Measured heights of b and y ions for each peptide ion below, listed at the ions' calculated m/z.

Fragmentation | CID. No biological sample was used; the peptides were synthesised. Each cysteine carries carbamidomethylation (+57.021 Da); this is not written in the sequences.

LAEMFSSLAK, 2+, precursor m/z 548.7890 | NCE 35
185.128 : 26% = b2
218.150 : 4% = y2
314.171 : 25% = b3
326.687 : 2% = y6 2+
331.234 : 4% = y3
418.266 : 19% = y4
445.212 : 18% = b4
456.728 : 12% = y8 2+
492.247 : 5% = y9 2+
505.298 : 36% = y5
592.280 : 11% = b5
652.366 : 61% = y6
679.312 : 5% = b6
766.344 : 2% = b7
783.407 : 51% = y7
879.428 : 4% = b8
912.450 : 100% = y8
950.465 : 6% = b9
983.487 : 14% = y9

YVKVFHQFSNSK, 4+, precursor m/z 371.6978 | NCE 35
147.113 : 6% = y1
218.114 : 2% = y4 2+
234.145 : 11% = y2
245.655 : 5% = b4 2+
258.815 : 2% = b6 3+
263.139 : 8% = b2
283.140 : 1% = y7 3+
291.648 : 4% = y5 2+
301.501 : 6% = b7 3+
319.189 : 2% = b5 2+
332.163 : 2% = y8 3+
348.188 : 29% = y3
350.524 : 5% = b8 3+
355.677 : 21% = y6 2+
365.186 : 4% = y9 3+
379.534 : 7% = b9 3+
387.719 : 8% = b6 2+
407.884 : 32% = y10 3+
417.549 : 8% = b10 3+
424.206 : 3% = y7 2+
435.220 : 57% = y4
440.907 : 100% = y11 3+
451.748 : 11% = b7 2+
490.302 : 14% = b4
497.741 : 14% = y8 2+
525.282 : 20% = b8 2+
547.275 : 11% = y9 2+
568.798 : 5% = b9 2+
582.288 : 4% = y5
611.322 : 3% = y10 2+
625.819 : 5% = b10 2+

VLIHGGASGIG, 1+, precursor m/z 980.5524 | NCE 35
463.303 : 10% = b4
518.257 : 2% = y7
520.324 : 7% = b5
577.346 : 6% = b6
648.383 : 23% = b7
655.316 : 32% = y8
735.415 : 15% = b8
768.400 : 12% = y9
792.436 : 23% = b9
881.484 : 1% = y10
905.520 : 100% = b10

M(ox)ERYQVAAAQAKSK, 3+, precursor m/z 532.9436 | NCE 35
234.145 : 10% = y2
298.628 : 6% = b4 2+
316.690 : 12% = y6 2+
352.208 : 20% = y7 2+
362.240 : 4% = y3
362.658 : 37% = b5 2+
387.727 : 41% = y8 2+
412.192 : 65% = b6 2+
433.186 : 47% = b3
437.261 : 16% = y9 2+
447.711 : 41% = b7 2+
483.229 : 47% = b8 2+
501.291 : 12% = y10 2+
518.748 : 24% = b9 2+
561.336 : 31% = y5
582.777 : 8% = b10 2+
596.250 : 27% = b4
618.296 : 18% = b11 2+
632.373 : 69% = y6
660.873 : 8% = y12 2+
682.343 : 6% = b12 2+
703.410 : 100% = y7
724.308 : 82% = b5
725.394 : 47% = y13 2+
774.447 : 71% = y8
823.377 : 43% = b6
873.515 : 18% = y9
894.414 : 16% = b7
965.451 : 8% = b8
1036.488 : 2% = b9
1235.584 : 2% = b11

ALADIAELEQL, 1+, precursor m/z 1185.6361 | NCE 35
371.193 : 2% = b4
484.277 : 4% = b5
555.314 : 4% = b6
631.330 : 5% = y5
684.356 : 37% = b7
702.367 : 6% = y6
797.440 : 58% = b8
815.451 : 3% = y7
926.483 : 89% = b9
930.478 : 2% = y8
1001.515 : 3% = y9
1054.542 : 100% = b10

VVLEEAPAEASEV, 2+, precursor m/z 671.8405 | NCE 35
199.144 : 5% = b2
247.129 : 5% = y2
312.228 : 6% = b3
334.161 : 12% = y3
405.198 : 14% = y4
441.271 : 12% = b4
534.241 : 14% = y5
570.313 : 47% = b5
605.278 : 18% = y6
641.350 : 100% = b6
702.330 : 91% = y7
738.403 : 3% = b7
773.368 : 41% = y8
809.440 : 14% = b8
902.410 : 6% = y9
938.483 : 50% = b9
1009.520 : 47% = b10
1031.453 : 11% = y10
1096.552 : 17% = b11
1225.595 : 12% = b12

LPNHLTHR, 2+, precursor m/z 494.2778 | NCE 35
175.119 : 9% = y1
211.144 : 4% = b2
312.178 : 7% = y2
325.187 : 4% = b3
332.188 : 18% = y5 2+
389.209 : 41% = y6 2+
407.222 : 2% = b7 2+
413.226 : 23% = y3
437.736 : 100% = y7 2+
462.246 : 13% = b4
526.310 : 20% = y4
575.330 : 10% = b5
663.369 : 23% = y5
676.378 : 4% = b6
777.411 : 15% = y6
813.437 : 10% = b7
874.464 : 2% = y7

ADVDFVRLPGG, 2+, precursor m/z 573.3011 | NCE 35
187.071 : 2% = b2
230.114 : 40% = y3
286.140 : 6% = b3
343.198 : 15% = y4
373.221 : 3% = y7 2+
401.167 : 13% = b4
402.206 : 3% = b7 2+
430.735 : 2% = y8 2+
458.748 : 3% = b8 2+
480.269 : 31% = y9 2+
499.299 : 72% = y5
507.274 : 17% = b9 2+
535.785 : 14% = b10 2+
537.783 : 9% = y10 2+
548.235 : 38% = b5
598.367 : 57% = y6
647.304 : 31% = b6
745.436 : 32% = y7
803.405 : 24% = b7
860.462 : 33% = y8
916.489 : 100% = b8
959.531 : 6% = y9